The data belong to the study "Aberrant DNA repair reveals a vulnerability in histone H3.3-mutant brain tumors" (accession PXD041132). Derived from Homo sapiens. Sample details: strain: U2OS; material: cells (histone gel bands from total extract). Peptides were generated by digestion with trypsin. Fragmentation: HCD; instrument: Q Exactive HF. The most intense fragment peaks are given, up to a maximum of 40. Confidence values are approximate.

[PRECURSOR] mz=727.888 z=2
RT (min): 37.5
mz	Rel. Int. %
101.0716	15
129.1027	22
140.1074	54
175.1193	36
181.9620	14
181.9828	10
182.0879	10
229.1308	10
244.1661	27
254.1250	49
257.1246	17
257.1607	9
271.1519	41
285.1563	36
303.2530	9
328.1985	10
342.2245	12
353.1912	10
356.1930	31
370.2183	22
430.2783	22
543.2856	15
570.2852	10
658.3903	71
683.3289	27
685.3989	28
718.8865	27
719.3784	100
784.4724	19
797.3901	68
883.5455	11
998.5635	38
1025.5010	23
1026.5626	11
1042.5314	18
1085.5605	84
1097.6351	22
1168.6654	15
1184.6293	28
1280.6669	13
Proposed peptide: NRVPSAGDVEK(+56.03)AR
Estimated confidence: 0.40
Alternatives: other (confidence 0.60)
Precursor neutral mass: 1453.761 Da
Peak labels: 719.38 parent-17^2 | 1085.56 y(10) | 658.39 y(5) | 797.39 b(8) | 254.13 b(2)-17 | 271.15 b(2) | 175.12 y(1) | 1184.63 y(11) | 718.89 parent-18^2 | 1025.50 b(10) | 430.28 y(3) | 370.22 b(3) | 543.29 y(10)^2 | 1280.67 b(12) | 342.22 a(3) | 353.19 b(3)-17 | 229.13 y(2)-17